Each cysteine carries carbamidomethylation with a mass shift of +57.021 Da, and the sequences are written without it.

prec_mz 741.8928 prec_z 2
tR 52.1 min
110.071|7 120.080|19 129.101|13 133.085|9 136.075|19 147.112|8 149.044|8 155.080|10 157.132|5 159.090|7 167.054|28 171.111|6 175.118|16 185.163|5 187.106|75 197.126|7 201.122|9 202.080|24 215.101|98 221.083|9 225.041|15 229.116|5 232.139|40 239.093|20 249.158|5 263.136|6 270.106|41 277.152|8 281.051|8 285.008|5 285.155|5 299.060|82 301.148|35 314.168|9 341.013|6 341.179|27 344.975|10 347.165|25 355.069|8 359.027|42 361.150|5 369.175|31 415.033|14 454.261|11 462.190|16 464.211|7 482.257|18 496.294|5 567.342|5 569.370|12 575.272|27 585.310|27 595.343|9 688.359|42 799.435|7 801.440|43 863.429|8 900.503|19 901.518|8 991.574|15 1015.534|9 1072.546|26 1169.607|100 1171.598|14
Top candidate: DVVPGDVLLLDDGR
Confidence: 0.99
Mods: none; Chemical formula: C64H107N17O23; Theoretical neutral mass: 1481.7726 Da; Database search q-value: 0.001; Measured neutral mass: 1481.771 Da; Order not fixed by the main ion series: D1-V2
Fragment annotation: int PG (155.080) | y1 (175.118) | a2 (187.106) | int VP (197.126) | int LD-CO (201.122) | b2 (215.101) | int LD (229.116) | y2 (232.139) | int PGD (270.106) | b3 (314.168) | y3 (347.165) | int VPGD (369.175) | y4 (462.190) | int PGDVL (482.257) | y5 (575.272) | y11(2+) (585.310) | int PGDVLL (595.343) | y6 (688.359) | y7 (801.440) | y8 (900.503) | y9 (1015.534) | y10 (1072.546) | y11 (1169.607)

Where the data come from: Proteolytic enzyme: trypsin. Instrument for these spectra: Q Exactive HF-X.